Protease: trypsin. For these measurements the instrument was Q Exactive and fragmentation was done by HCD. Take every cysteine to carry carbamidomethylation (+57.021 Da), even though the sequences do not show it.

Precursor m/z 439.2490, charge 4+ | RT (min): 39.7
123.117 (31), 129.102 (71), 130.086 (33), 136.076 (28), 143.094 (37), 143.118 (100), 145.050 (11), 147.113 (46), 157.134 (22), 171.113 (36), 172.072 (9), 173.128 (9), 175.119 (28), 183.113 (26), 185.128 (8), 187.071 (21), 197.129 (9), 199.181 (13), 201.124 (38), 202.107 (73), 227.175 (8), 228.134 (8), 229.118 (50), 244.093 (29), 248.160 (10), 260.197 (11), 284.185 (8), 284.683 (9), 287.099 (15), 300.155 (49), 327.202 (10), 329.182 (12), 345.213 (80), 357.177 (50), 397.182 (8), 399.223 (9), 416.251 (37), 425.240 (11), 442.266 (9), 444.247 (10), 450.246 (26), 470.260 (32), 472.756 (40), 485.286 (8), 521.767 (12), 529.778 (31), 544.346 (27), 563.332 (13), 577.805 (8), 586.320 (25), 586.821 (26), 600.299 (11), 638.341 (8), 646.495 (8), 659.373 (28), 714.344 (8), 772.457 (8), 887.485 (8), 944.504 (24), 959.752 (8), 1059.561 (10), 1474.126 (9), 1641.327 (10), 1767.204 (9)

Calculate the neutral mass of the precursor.
The neutral mass is 1752.967 Da, from (m/z − 1.00728) × 4.

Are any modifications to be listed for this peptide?
No reportable modification.

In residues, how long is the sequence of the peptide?
17 residues in total.

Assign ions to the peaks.
143.118 a2 | 345.213 y3 | 129.102 y1-H2O | 229.118 internal ID | 300.155 internal IDA | 147.113 y1 | 472.756 y9^2 | 201.124 internal ID-CO | 416.251 y4 | 171.113 b2 | 130.086 y1-NH3 | 470.260 b5 | 529.778 y10^2 | 659.373 y6 | 544.346 y5 | 586.821 y11^2 13C | 586.320 y11^2 | 944.504 y9 | 157.134 internal AI-CO | 187.071 internal DA | 287.099 internal NGD | 199.181 internal II-CO | 327.202 y3-H2O | 248.160 y2 | 444.247 y8^2 | 442.266 a5 | 399.223 b4 | 172.072 internal NG | 228.134 internal LN | 185.128 internal AI | 772.457 y7 | 227.175 internal II | 887.485 y8 | 577.805 y11-NH3^2

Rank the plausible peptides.
GIIDAILNGDIDKAPTK
Confidence in the match: 99%

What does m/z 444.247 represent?
The signal at m/z 444.247 corresponds to y8^2, namely the last 8 residues (DIDKAPTK), charge 2+.

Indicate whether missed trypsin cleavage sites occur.
1, after K13.